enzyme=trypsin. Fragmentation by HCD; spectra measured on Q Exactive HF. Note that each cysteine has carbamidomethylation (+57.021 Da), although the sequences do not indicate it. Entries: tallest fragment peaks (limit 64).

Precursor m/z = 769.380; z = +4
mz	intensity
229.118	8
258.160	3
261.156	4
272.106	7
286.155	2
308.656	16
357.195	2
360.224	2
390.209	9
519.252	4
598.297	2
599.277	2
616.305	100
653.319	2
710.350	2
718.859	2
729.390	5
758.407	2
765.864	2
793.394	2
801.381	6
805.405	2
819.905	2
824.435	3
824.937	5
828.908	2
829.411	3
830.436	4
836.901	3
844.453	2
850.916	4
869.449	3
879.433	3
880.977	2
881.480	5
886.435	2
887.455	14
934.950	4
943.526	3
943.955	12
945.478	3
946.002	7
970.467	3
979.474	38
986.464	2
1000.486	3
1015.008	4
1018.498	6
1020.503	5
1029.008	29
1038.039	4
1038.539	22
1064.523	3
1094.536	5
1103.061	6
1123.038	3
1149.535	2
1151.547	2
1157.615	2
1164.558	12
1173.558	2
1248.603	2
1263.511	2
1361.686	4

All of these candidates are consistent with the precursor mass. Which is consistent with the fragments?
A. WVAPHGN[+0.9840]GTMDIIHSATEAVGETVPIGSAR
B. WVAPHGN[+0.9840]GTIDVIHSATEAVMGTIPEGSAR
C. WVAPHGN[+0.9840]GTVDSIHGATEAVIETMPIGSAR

Choice B, WVAPHGN[+0.9840]GTIDVIHSATEAVMGTIPEGSAR. b and y ions matched to peaks: 5 for A, 23 for B and 4 for C.

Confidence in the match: 85%
Fragment ions: 390.21 y4+, 519.25 y5+, 616.31 y6+, 308.66 y6++, 729.39 y7+, 830.44 y8+, 887.46 y9+, 1018.50 y10+, 286.16 b2+, 357.20 b3+, 1149.54 b11+, 1248.60 b12+, 1361.69 b13+, 793.39 b15++, 828.91 b16++, 879.43 b17++, 943.96 b18++, 979.47 b19++, 653.32 b19+++, 1029.01 b20++, 1094.54 b21++, 1123.04 b22++, 1173.56 b23++, 598.30 y6-H2O+, 599.28 y6-NH3+, 869.45 y9-H2O+, 1000.49 y10-H2O+, 819.91 b16-H2O++, 934.95 b18-H2O++, 970.47 b19-H2O++, 1020.50 b20-NH3++, 1164.56 b23-H2O++, 258.16 a2+, 229.12 ID internal, 829.41 b16++ 13C